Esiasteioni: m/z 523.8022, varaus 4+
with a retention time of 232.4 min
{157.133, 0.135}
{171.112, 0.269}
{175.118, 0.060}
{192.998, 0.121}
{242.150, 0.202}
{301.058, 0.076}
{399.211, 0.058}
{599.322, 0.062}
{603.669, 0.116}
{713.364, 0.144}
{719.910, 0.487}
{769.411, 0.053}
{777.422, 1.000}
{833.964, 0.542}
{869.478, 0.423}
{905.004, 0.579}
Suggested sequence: IGIAALDLLRTELNSLHSR
Match probability: 0.99
Molecular formula: C91H158N28O28
Monoisotopic mass: 2091.1800 Da
Source protein: AMP nucleosidase (amn, Q88DP5)
Organism: Pseudomonas putida
Residues the ladder does not order: I1-G2, L8-L13, S15-L16, H17-S18
What each peak is: 175.12 is y1+; 399.21 is y3+; 599.32 is y5+; 713.36 is y6+; 719.91 is y12++; 777.42 is y13++; 833.96 is y14++; 869.48 is y15++; 905.00 is y16++; 603.67 is y16+++; 171.11 is b2+; 242.15 is int GIA

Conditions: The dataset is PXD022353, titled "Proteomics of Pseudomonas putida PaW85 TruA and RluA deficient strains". In terms of species, the sample is from Pseudomonas putida KT2440. Sample details: strain: PaW85 (KT2440 isogenic); material: whole cells; genotype: truA deletion; medium: M9 glucose + casamino acids; time: mid-log phase. Protein digestion was performed with trypsin. The data come from LTQ Orbitrap XL.